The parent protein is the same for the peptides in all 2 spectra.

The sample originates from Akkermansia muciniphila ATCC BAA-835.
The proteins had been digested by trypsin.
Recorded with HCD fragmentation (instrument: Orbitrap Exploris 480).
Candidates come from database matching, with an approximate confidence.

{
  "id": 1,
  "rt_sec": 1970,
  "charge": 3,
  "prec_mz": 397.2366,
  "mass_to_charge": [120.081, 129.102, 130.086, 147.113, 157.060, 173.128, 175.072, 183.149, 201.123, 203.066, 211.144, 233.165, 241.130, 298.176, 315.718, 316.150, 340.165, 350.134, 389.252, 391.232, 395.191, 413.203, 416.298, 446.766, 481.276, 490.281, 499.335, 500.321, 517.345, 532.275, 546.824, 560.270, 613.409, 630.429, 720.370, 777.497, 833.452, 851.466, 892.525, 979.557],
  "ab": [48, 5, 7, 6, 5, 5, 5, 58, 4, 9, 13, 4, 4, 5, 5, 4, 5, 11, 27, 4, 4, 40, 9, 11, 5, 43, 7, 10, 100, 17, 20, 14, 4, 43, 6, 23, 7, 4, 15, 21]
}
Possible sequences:
#1 PISDFLTRLK [confident]
Peak annotations: 147.113 y1, 416.298 y3, 517.345 y4, 630.429 y5, 315.718 y5++, 777.497 y6, 389.252 y6++, 892.525 y7, 446.766 y7++, 979.557 y8, 490.281 y8++, 546.824 y9++, 211.144 b2, 298.176 b3, 413.203 b4, 560.270 b5, 129.102 y1-H2O, 130.086 y1-NH3, 499.335 y4-H2O, 500.321 y4-NH3, 481.276 y8-H2O++, 395.191 b4-H2O, 183.149 a2, 532.275 a5, 391.232 prec-H2O+++, 173.128 internal IS-CO, 175.072 internal SD-CO, 201.123 internal IS, 203.066 internal SD, 316.150 internal ISD, 350.134 internal SDF, 120.081 imm(F)

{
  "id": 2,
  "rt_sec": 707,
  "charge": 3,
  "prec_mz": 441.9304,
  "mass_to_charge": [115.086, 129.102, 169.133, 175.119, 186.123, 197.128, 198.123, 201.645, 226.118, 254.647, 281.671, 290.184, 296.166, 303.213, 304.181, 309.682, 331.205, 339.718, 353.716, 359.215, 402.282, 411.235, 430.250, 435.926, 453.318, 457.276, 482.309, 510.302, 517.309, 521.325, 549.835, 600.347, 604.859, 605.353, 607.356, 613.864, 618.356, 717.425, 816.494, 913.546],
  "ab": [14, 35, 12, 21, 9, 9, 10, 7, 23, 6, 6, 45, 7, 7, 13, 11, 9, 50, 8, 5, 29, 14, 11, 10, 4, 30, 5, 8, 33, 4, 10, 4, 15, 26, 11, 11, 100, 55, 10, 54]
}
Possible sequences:
#1 PQGKPVVTDVKR [confident]
Peak annotations: 175.119 y1, 303.213 y2, 402.282 y3, 201.645 y3++, 517.309 y4, 618.356 y5, 309.682 y5++, 717.425 y6, 359.215 y6++, 816.494 y7, 913.546 y8, 457.276 y8++, 521.325 y9++, 549.835 y10++, 613.864 y11++, 226.118 b2, 411.235 b4, 254.647 b5++, 607.356 b6, 304.181 b6++, 353.716 b7++, 600.347 y5-H2O, 604.859 y11-H2O++, 605.353 y11-NH3++, 198.123 a2, 435.926 prec-H2O+++, 169.133 internal PV-CO, 186.123 internal GK, 197.128 internal PV

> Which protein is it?
Small ribosomal subunit protein uS8 (rpsH, B2UQM4).

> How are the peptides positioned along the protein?
PISDFLTRLK (7-16), PQGKPVVTDVKR (69-80).

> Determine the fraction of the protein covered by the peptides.
Coverage = 22/133 residues = 17%.